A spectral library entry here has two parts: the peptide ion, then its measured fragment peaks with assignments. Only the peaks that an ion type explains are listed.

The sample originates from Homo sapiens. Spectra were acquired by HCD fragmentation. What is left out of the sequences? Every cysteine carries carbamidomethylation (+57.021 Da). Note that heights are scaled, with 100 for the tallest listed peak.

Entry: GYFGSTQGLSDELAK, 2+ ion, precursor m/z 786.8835
m=120.082 i=100 [immonium F]
m=129.103 i=12 [y1-18]
m=130.087 i=10 [y1-17]
m=136.077 i=55 [immonium Y]
m=147.113 i=16 [y1]
m=177.103 i=3 [internal FG-28]
m=193.098 i=66 [a2]
m=200.140 i=4 [y2-18]
m=203.067 i=4 [internal SD]
m=205.098 i=19 [internal FG]
m=218.151 i=23 [y2]
m=221.094 i=24 [b2]
m=230.116 i=4 [internal TQ]
m=274.121 i=7 [internal FGS-18]
m=283.145 i=4 [internal YF-28]
m=292.130 i=4 [internal FGS]
m=311.140 i=3 [internal YF]
m=331.236 i=17 [y3]
m=332.111 i=8 [internal SDE]
m=350.152 i=7 [b3-18]
m=368.162 i=9 [b3]
m=397.188 i=9 [a4]
m=425.185 i=4 [b4]
m=442.267 i=7 [y4-18]
m=445.195 i=3 [internal LSDE]
m=460.280 i=30 [y4]
m=575.311 i=13 [y5]
m=595.250 i=4 [b6-18]
m=662.339 i=56 [y6]
m=775.421 i=16 [y7]
m=832.446 i=98 [y8]
m=942.487 i=8 [y9-18]
m=943.477 i=40 [y9-17]
m=960.500 i=11 [y9]
m=1061.551 i=33 [y10]
m=1148.585 i=23 [y11]
m=1188.591 i=8 [y12-17]
m=1205.609 i=43 [y12]
Probability: 99%